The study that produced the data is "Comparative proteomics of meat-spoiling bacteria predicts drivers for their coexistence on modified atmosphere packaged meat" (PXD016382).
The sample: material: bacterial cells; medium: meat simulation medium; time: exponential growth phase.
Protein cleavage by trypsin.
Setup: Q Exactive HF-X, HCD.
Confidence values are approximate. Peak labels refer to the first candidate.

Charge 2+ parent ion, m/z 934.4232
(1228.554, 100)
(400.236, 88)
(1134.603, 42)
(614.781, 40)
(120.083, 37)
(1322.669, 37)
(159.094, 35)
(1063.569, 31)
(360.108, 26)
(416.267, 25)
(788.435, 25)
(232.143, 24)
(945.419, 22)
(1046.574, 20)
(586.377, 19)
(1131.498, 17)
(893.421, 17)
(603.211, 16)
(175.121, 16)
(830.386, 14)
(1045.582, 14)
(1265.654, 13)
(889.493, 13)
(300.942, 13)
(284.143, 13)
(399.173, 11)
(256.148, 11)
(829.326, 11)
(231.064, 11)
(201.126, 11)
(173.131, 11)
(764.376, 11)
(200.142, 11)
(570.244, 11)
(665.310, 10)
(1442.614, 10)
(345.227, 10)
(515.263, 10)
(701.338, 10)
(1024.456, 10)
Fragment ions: 175.121: y(1); 232.143: y(2); 345.227: y(3); 416.267: y(4); 586.377: y(6); 788.435: y(8); 1063.569: y(10); 1134.603: y(11); 1265.654: y(12); 1322.669: y(13); 231.064: b(2); 360.108: b(3); 603.211: b(5); 120.083: Imm-F; 159.094: Imm-W
Candidate: DDEWGMAQFSDGIALGR (90%)
PTMs: none | Calculated monoisotopic mass: 1866.8207 Da | Precursor error: +6.0 ppm | Bond coverage: 12 of 16 | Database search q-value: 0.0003